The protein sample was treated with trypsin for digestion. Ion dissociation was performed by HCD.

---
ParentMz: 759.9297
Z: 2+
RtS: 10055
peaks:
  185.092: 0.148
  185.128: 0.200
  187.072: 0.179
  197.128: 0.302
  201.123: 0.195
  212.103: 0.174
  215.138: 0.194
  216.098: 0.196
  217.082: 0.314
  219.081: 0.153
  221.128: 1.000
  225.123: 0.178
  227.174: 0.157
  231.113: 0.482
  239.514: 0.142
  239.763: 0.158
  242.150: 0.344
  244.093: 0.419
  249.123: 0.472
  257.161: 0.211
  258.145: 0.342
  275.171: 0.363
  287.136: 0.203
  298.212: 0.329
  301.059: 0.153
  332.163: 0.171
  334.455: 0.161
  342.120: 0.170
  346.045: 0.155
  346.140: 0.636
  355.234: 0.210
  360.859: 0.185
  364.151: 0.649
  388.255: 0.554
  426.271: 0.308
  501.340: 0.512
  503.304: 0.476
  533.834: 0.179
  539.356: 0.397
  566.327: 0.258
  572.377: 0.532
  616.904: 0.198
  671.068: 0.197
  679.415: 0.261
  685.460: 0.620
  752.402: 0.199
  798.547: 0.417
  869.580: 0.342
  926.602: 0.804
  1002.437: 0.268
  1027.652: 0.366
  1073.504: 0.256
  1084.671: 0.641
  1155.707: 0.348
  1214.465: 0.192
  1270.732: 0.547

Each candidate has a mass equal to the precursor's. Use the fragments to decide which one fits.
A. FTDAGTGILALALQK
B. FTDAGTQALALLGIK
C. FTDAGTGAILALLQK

C: FTDAGTGAILALLQK. Matched b and y ions per candidate: 11 for A, 8 for B and 14 for C.

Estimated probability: 99%
Peak identities:
y2	275.171
y3	388.255
y4	501.340
y5	572.377
y6	685.460
y7	798.547
y8	869.580
y9	926.602
y10	1027.652
y11	1084.671
y12	1155.707
y13	1270.732
b2	249.123
b3	364.151
y2-H2O	257.161
y2-NH3	258.145
y11-H2O^2	533.834
b2-H2O	231.113
b3-H2O	346.140
a2	221.128
internal AI	185.128
internal DA	187.072
internal GTG	216.098
internal TD	217.082
internal IL	227.174
internal LQ	242.150
internal DAG	244.093
internal AGTG	287.136
internal AIL	298.212
internal LLQ	355.234
internal ALLQ	426.271